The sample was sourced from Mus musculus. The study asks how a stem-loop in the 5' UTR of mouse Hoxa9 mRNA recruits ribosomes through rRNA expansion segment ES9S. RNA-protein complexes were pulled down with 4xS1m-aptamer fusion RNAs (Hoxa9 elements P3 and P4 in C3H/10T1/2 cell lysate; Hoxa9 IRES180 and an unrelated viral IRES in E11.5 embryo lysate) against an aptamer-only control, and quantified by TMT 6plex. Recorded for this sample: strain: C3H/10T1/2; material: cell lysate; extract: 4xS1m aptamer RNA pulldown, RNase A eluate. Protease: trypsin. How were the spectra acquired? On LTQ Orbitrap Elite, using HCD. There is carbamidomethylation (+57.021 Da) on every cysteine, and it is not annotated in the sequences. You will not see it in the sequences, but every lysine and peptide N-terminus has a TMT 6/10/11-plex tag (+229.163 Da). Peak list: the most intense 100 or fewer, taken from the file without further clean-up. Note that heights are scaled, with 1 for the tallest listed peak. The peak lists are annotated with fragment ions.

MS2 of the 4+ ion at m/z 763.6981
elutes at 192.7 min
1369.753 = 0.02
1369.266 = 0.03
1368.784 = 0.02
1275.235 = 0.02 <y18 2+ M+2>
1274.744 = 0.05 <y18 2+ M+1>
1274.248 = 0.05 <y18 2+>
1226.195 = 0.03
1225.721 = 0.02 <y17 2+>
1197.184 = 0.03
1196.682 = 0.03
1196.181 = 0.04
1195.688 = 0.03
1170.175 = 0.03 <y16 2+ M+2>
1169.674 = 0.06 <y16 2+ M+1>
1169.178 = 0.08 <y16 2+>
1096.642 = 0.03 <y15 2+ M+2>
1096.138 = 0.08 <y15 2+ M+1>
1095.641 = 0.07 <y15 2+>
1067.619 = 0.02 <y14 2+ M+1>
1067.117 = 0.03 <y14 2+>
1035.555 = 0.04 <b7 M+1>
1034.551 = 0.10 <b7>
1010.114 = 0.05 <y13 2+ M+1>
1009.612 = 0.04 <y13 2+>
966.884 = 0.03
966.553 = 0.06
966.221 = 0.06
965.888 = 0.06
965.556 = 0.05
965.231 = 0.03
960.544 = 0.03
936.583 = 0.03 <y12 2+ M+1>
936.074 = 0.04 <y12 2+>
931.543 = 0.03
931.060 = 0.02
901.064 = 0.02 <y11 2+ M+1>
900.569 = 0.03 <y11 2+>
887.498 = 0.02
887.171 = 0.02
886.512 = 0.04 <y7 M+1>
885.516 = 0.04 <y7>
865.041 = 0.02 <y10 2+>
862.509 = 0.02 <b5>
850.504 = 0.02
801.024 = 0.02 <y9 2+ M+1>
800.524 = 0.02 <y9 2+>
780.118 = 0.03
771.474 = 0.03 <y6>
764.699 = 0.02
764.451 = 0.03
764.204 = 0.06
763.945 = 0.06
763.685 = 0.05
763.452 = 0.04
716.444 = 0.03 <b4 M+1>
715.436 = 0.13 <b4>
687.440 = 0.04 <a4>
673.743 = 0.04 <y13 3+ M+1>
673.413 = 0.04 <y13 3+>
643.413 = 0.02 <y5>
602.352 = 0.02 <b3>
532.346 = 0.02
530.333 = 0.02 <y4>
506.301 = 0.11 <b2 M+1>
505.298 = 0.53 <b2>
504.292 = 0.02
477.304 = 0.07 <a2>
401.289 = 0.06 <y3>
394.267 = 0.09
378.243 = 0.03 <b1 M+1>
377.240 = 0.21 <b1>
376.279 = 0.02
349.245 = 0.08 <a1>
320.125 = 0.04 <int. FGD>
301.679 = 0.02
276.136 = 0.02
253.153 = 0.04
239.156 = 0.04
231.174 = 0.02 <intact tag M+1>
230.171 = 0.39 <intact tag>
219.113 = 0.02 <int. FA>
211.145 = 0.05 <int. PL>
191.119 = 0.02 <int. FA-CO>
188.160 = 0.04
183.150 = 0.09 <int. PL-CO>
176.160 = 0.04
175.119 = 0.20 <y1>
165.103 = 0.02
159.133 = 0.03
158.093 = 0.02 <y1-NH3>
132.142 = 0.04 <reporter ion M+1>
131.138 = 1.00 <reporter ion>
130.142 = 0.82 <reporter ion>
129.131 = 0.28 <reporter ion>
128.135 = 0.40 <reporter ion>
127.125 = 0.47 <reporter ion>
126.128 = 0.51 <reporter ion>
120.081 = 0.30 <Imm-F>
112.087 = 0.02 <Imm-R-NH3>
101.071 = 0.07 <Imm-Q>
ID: FQPLFGDFAAEKKNQLELLR - near certain
Elemental formula: C134[13C]12H230N31[15N]3O36
Precursor error: +3.5 ppm
Bond coverage: 17 of 19
Source protein: Ribosome biogenesis regulatory protein homolog (Rrs1, Q9CYH6)
Species: Mus musculus
Observed mass: 3050.763 Da